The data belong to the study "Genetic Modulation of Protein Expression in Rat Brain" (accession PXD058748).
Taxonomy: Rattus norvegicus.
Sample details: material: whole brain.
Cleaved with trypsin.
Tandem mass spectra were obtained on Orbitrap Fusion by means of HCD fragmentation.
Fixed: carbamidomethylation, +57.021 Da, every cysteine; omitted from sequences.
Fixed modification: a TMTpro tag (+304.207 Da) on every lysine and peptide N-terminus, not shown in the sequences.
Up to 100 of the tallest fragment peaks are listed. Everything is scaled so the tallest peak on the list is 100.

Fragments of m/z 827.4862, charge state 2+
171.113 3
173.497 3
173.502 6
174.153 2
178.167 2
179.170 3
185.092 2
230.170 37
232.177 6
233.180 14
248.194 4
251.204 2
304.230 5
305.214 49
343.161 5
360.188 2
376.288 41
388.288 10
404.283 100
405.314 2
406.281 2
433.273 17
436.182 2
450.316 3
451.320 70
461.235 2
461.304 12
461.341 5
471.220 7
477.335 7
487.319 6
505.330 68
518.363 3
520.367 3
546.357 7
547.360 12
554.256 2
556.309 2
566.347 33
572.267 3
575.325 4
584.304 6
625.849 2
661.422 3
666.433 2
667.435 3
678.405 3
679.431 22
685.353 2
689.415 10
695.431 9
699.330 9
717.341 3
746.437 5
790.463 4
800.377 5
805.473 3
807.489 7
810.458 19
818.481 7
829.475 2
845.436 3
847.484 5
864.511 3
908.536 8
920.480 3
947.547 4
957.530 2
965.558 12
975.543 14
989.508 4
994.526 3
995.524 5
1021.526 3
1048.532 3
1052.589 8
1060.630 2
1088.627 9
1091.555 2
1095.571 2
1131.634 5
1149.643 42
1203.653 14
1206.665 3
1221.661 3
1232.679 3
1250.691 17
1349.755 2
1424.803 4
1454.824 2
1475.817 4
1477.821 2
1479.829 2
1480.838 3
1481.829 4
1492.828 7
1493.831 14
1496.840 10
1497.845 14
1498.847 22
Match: VTPSGTQIDK - almost certain
Modified residues: only the fixed ones | Precursor mass error: -1.0 ppm | Share of listed intensity explained: 63% | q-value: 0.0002 | Protein: SCY1 like pseudokinase 2 (Scyl2, A0A8I6AFM7) | Protein positions: 637-646
Interpreted peaks: 185.092 = PS internal, 305.214 = tag ion, 343.161 = TPSG internal, 376.288 = a1, 404.283 = b1, 451.320 = y1, 471.220 = PSGTQ internal, 477.335 = a2, 487.319 = b2-H2O, 505.330 = b2, 566.347 = y2, 575.325 = y8²⁺, 584.304 = PSGTQI internal, 625.849 = y9²⁺, 661.422 = y3-H2O, 679.431 = y3, 689.415 = b4, 746.437 = b5, 790.463 = y4-NH3, 807.489 = y4, 818.481 = p-H2O²⁺, 829.475 = b6-H2O, 847.484 = b6, 908.536 = y5, 947.547 = y6-H2O, 957.530 = b7-H2O, 965.558 = y6, 975.543 = b7, 1052.589 = y7, 1060.630 = a8, 1088.627 = b8, 1131.634 = y8-H2O, 1149.643 = y8, 1203.653 = b9, 1232.679 = y9-H2O, 1250.691 = y9